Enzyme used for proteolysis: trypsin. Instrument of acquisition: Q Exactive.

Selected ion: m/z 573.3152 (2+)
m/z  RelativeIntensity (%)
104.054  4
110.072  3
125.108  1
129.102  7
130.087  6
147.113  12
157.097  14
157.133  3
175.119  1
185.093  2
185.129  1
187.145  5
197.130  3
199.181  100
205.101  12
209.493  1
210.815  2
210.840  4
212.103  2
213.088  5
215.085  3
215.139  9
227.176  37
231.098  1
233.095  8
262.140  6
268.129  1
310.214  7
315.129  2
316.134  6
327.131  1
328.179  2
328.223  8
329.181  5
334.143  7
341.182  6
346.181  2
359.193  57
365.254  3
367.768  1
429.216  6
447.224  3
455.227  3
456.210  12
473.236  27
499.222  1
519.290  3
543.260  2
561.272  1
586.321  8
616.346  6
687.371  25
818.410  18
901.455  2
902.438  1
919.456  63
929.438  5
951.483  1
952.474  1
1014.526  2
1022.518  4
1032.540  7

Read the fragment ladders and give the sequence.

The precursor's neutral mass is 1144.616 Da, given m/z 573.3152 and charge 2+.

Start at 19.018 (water plus a proton) and follow the y series from the C-terminus:
y1 147.113: +128.095 = K
y2 262.140: +115.027 = D
y3 359.193: +97.053 = P
y4 473.236: +114.043 = N
y5 586.321: +113.085 = L/I
y6 687.371: +101.050 = T
y7 818.410: +131.039 = M
y8 919.456: +101.046 = T
y9 1032.540: +113.084 = L/I
Intact peptide (MH+) less the final y ion: 113.08 = L/I

The b ions, taken from the N-terminus, build up from a proton (1.007):
b2 227.176: +226.169 = possibly L/I + L/I
b3 328.223: +101.047 = T

The matching peptide is ILTMTINPDK; 1144.616 Da is its calculated mass. Telling L from I takes more than these masses.

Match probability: 0.99
Ion assignments: 199.18 (a2); 919.46 (y8); 359.19 (y3); 227.18 (b2); 473.24 (y4); 687.37 (y6); 818.41 (y7); 147.11 (y1); 456.21 (y4-NH3); 205.10 (int TM-CO); 215.14 (int LT); 233.10 (int TM); 586.32 (y5); 328.22 (b3); 1032.54 (y9); 129.10 (y1-H2O); 310.21 (b3-H2O); 334.14 (int TMT); 316.13 (int TMT-H2O); 341.18 (y3-H2O); 262.14 (y2); 130.09 (y1-NH3); 329.18 (int TIN); 187.15 (int LT-CO); 213.09 (int PD); 104.05 (immonium M); 197.13 (int LT-H2O); 455.23 (y4-H2O); 215.09 (int TM-H2O); 185.09 (int PD-CO); 212.10 (int NP); 1014.53 (y9-H2O); 346.18 (int LTM); 327.13 (int NPD); 902.44 (y8-NH3)